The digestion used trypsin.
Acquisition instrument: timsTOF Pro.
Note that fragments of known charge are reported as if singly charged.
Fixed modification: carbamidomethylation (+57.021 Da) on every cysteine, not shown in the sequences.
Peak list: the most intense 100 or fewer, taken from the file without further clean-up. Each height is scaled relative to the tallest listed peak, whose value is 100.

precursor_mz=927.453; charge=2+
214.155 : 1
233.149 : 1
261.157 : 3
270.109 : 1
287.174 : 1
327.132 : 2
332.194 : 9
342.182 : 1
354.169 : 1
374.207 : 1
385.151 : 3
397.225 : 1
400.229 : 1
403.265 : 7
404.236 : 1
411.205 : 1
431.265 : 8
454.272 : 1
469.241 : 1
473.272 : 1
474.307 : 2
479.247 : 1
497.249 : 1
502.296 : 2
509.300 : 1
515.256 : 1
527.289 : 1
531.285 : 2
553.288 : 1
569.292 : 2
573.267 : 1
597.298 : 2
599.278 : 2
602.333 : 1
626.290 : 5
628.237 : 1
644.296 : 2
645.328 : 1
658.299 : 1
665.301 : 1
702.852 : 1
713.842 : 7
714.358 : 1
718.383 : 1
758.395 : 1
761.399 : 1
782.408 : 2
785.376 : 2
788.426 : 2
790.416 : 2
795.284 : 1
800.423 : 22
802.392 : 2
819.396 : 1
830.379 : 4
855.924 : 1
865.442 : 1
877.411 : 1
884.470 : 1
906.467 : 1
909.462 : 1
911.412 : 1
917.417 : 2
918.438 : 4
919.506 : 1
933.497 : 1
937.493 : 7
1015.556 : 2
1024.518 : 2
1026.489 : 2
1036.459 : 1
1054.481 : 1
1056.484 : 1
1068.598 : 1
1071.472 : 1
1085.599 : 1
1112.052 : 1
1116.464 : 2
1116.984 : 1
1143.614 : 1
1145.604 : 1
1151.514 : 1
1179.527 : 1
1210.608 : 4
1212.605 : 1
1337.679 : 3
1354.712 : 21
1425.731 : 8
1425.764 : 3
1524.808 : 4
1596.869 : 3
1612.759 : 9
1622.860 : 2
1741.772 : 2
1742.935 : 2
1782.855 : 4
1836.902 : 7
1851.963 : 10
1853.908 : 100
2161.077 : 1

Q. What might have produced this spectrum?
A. AGIWSEWSHPTAASTPR (99%)

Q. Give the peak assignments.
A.
a3: 214.155
y9²⁺: 469.241
b5-H2O: 497.249
b5: 515.256
y5: 531.285
y11-NH3²⁺: 597.298
y6: 602.333
b6-H2O: 626.290
b6: 644.296
y13²⁺: 713.842
y8-H2O: 782.408
y8: 800.423
a7: 802.392
b7: 830.379
b8: 917.417
prec-H2O²⁺: 918.438
y9: 937.493
y10: 1024.518
b9-H2O: 1036.459
b9: 1054.481
b10: 1151.514
y11: 1210.608
y14: 1612.759
y16: 1782.855
prec: 1853.908

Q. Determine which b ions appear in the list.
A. b5, b6, b7, b8, b9 and b10.

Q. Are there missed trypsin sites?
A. The peptide contains none.

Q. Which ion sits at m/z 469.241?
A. Identity of m/z 469.241: y9²⁺ - the last 9 residues (HPTAASTPR), charge 2+.